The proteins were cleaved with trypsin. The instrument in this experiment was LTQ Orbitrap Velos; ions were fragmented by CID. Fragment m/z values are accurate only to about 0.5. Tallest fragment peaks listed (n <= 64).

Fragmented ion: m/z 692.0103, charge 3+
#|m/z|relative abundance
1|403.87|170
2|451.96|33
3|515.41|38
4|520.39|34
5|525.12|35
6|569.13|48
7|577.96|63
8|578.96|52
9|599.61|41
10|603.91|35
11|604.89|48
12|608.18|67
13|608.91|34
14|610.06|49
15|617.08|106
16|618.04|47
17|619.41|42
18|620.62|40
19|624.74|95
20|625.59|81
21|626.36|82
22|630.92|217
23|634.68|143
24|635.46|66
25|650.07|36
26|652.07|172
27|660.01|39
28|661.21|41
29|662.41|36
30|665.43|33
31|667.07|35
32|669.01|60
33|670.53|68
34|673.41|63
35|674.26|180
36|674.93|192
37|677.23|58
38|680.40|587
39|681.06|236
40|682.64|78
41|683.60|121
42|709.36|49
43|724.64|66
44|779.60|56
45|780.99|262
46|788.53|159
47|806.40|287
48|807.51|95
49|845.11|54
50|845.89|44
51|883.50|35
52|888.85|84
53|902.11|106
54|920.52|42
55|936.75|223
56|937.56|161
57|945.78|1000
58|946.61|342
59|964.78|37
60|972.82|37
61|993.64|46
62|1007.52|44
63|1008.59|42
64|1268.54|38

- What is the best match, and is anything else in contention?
  AISNIQDHSTSNPTSFVQK
Assignment confidence: firm, 99%

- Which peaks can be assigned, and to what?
  y17++ = 945.78 | y7 = 806.40 | y17+++ = 630.92 | b13-H2O++ = 674.26 | y7++ = 403.87 | y14++ = 788.53 | b12++ = 634.68 | b13++ = 683.60 | y16++ = 902.11 | y7 iso1 = 807.51 | b11++ = 577.96 | y15++ = 845.11 | y6 = 709.36 | y9 = 1007.52 | y8 = 920.52 | b12 = 1268.54 | y12++ = 667.07